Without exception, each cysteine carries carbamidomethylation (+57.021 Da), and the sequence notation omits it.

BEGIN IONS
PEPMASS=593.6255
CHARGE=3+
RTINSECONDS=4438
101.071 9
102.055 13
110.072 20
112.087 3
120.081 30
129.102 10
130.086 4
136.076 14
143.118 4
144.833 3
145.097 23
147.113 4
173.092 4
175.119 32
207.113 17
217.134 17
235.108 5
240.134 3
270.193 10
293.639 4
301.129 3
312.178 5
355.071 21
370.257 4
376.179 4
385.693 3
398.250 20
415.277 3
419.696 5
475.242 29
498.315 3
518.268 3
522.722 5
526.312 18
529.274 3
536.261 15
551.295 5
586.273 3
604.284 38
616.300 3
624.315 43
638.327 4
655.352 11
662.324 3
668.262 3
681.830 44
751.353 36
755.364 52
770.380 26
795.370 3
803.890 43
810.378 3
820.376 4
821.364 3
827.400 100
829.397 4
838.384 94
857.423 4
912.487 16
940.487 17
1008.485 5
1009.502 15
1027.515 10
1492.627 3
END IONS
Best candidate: RLQQEDGISFEYHR with an M+1 precursor
Confidence: high, 90%
Bonds covered: 12 of 13
Protein match: Carboxypeptidase E (CPE, P16870)
Taxon: Homo sapiens
Neutral mass: 1777.855 Da (M+1 peak)
Annotation:
175.119,y(1)+
312.178,y(2)+
475.242,y(3)+
604.284,y(4)+
751.353,y(5)+
376.179,y(5)++
838.384,y(6)+
419.696,y(6)++
1008.485,y(8)+
270.193,b(2)+
398.250,b(3)+
526.312,b(4)+
655.352,b(5)+
770.380,b(6)+
385.693,b(6)++
827.400,b(7)+
940.487,b(8)+
1027.515,b(9)+
586.273,y(4)-H2O+
293.639,y(4)-H2O++
820.376,y(6)-H2O+
821.364,y(6)-NH3+
638.327,b(5)-NH3+
810.378,b(7)-NH3+
1009.502,b(9)-H2O+
370.257,a(3)+
498.315,a(4)+
912.487,a(8)+
207.113,SF-CO internal
235.108,SF internal
301.129,YH internal
101.071,Q immonium
102.055,E immonium
110.072,H immonium
112.087,R-NH3 immonium
120.081,F immonium
136.076,Y immonium

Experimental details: Organism of origin: Homo sapiens. Recorded for this sample: material: stimulated saliva; extract: LysC and trypsin digest; method: nano-LC C18 reversed phase, Q Exactive HF, top12 DDA HCD. The peptides result from digestion with trypsin. Fragmentation was carried out by HCD.